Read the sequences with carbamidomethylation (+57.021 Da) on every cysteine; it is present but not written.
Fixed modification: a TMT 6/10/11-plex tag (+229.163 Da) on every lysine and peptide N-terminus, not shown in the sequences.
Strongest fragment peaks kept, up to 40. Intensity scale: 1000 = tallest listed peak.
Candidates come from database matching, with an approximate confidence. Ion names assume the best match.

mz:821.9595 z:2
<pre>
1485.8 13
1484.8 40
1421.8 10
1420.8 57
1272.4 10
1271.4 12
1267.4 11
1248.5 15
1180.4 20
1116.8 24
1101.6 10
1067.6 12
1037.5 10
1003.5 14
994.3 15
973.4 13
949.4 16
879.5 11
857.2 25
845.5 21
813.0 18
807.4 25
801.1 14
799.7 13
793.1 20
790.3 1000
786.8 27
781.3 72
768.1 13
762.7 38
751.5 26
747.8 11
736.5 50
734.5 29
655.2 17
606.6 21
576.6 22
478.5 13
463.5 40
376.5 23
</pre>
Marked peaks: 463.5 [y(2)], 762.7 [y(4)], 734.5 [b(4)], 376.5 [y(1)], 576.6 [y(3)], 606.6 [b(3)], 478.5 [b(2)]
Leading candidate: TFQQM[Oxidation]WISK
Posterior probability: 0.75
Alternative assignments: nothing close

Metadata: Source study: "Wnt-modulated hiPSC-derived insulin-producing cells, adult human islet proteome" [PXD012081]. Species sampled: Homo sapiens. Digestion: trypsin. The instrument in this experiment was Orbitrap Fusion; ions were fragmented by CID. Fragment m/z values are accurate only to about 0.5.